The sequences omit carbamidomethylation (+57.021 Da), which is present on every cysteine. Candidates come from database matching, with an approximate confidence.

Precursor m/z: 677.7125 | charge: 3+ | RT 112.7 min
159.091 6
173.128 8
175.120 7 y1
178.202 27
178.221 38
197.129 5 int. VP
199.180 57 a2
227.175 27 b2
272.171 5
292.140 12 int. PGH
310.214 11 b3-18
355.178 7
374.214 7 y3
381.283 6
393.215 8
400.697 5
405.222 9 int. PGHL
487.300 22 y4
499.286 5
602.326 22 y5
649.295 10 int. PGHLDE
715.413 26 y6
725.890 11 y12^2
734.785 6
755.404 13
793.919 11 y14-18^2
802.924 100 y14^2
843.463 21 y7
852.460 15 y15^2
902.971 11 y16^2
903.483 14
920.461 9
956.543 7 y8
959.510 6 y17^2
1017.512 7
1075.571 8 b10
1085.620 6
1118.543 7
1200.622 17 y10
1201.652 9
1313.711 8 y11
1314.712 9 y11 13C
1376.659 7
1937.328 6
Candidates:
- ILTVPGHLDEIQLDIQAR	near certain
Calculated monoisotopic mass: 2030.1160 Da; Matched intensity: 69%; Cleavages seen: 14 of 17; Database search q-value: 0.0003; Neutral mass: 2030.116 Da; Termini: one end was not made by the enzyme

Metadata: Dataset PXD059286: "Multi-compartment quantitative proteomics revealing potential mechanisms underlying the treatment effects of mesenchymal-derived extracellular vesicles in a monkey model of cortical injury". The sample derives from Macaca mulatta. Experimental condition: material: depleted plasma; health: cortical injury of primary motor cortex; time: 14 days after injury (before second infusion). Protease used: trypsin. For these measurements the instrument was Orbitrap Fusion Lumos and fragmentation was done by HCD.